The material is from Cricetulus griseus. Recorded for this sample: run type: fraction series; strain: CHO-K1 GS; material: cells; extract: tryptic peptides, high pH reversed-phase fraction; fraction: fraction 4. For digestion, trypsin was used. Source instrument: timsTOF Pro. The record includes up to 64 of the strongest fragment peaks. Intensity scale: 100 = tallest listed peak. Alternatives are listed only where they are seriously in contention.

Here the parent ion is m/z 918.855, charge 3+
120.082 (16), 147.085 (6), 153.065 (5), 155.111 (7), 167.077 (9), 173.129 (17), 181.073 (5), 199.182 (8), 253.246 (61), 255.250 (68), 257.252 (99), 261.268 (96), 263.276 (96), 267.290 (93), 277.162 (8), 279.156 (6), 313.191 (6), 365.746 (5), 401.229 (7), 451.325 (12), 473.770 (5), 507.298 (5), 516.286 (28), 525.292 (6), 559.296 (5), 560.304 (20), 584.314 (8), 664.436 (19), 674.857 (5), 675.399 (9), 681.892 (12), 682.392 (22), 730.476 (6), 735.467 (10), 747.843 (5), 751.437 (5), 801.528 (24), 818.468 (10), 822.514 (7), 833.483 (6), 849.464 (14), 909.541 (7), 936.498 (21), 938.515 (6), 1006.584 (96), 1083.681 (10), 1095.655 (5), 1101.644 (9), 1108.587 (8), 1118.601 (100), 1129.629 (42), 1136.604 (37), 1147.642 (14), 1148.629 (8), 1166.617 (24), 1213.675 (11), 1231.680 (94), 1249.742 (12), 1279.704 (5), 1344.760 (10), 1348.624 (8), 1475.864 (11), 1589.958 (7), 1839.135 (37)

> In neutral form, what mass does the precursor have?
(m/z − 1.00728) × 3 = 2753.543 Da.

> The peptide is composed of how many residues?
Residue count: 20.

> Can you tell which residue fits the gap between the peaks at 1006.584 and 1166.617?
The gap is 160.033, which matches cysteine (C) with carbamidomethylation, residue mass 160.031.

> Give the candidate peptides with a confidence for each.
#1 [TMTpro]-ELQSSSLSLLLLC[Carbamidomethyl]PSSAVNK[TMTpro] (99%)

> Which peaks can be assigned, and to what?
- y1, 451.325
- y3, 664.436
- b3, 675.399
- y4, 735.467
- b5, 849.464
- y6, 909.541
- b6, 936.498
- y7, 1006.584
- b8-H2O, 1118.601
- b8, 1136.604
- y8, 1166.617
- b9-H2O, 1231.680
- y9, 1279.704
- b10-H2O, 1344.760
- b11, 1475.864

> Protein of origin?
Probable E3 ubiquitin-protein ligase HECTD4 isoform X2 (Hectd4, A0A9J7FW65), residues 4098 to 4117 (other genes whose proteins hold it: 2).

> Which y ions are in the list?
y1, y3, y4, y6, y7, y8 and y9.

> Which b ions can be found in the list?
b3, b5, b6, b8 and b11.

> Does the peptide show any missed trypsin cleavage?
No site was missed.